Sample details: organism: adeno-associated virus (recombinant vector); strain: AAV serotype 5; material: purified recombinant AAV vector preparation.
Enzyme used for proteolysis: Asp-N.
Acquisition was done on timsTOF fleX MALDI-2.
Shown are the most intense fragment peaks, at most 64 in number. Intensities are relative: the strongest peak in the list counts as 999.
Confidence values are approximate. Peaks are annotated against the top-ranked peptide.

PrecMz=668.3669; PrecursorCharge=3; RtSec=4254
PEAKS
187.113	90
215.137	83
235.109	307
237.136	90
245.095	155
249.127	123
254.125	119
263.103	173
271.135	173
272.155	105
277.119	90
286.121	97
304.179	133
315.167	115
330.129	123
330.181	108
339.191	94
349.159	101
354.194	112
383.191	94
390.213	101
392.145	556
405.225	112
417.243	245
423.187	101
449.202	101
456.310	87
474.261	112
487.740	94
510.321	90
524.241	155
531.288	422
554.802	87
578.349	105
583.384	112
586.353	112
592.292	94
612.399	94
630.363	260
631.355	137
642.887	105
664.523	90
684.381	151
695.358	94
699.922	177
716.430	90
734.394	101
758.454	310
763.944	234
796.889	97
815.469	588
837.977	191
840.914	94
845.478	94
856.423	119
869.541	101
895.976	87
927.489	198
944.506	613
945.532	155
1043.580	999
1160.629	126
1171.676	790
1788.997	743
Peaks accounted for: y3 = 417.243; y4 = 474.261; y5 = 531.288; y6 = 630.363; y7 = 758.454; y8 = 815.469; y9 = 944.506; y10 = 1043.580; y11 = 1171.676; y11^2 = 586.353; y12^2 = 642.887; y14^2 = 763.944; y16 = 1788.997; b3 = 330.129; y9-NH3 = 927.489; internal-DF-CO = 235.109; internal-DF = 263.103; internal-FE = 277.119; internal-EGK = 315.167; internal-DFE = 392.145
Candidates: {"DVDFELIKVEGKVGGRLE": "near certain, 99%"}
Chemical formula: C89H147N23O29 | Calculated mass: 2002.0735 Da | Error: +2.7 ppm | Cleavages seen: 13 of 17 | Order not shown by the fragments: D1-V2, E5-L6, R16-E18